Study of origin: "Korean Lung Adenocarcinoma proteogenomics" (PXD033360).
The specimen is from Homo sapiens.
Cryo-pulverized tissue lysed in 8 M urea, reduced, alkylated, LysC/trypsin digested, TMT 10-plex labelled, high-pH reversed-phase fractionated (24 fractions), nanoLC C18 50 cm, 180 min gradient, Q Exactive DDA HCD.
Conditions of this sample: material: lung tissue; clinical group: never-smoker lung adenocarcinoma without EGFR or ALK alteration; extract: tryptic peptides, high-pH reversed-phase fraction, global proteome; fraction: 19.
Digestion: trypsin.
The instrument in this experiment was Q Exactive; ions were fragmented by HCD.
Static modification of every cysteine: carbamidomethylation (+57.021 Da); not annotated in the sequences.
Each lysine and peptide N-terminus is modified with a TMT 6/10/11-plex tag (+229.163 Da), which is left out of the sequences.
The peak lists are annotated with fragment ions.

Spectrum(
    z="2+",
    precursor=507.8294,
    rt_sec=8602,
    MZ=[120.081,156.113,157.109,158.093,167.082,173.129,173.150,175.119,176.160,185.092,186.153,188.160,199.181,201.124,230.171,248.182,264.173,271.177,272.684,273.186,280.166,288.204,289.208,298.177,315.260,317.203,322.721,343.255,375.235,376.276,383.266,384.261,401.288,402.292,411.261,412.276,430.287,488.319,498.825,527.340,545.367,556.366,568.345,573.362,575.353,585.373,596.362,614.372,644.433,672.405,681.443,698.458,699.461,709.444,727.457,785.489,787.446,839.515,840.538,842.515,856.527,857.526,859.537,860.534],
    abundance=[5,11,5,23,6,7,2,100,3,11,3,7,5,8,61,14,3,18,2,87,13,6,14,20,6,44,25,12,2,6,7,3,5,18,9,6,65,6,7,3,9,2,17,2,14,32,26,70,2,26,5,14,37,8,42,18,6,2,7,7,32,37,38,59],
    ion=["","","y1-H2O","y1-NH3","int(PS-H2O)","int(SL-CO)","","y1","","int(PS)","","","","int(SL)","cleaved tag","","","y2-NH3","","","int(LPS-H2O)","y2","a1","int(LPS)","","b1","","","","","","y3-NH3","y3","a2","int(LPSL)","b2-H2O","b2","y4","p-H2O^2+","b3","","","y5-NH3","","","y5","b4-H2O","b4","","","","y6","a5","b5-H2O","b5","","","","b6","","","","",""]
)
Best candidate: SLPSLLR, 0.50; alternatively SIPSLIR, 0.50
The I/L forms fit the peaks equally well.
Measured neutral mass: 1013.644 Da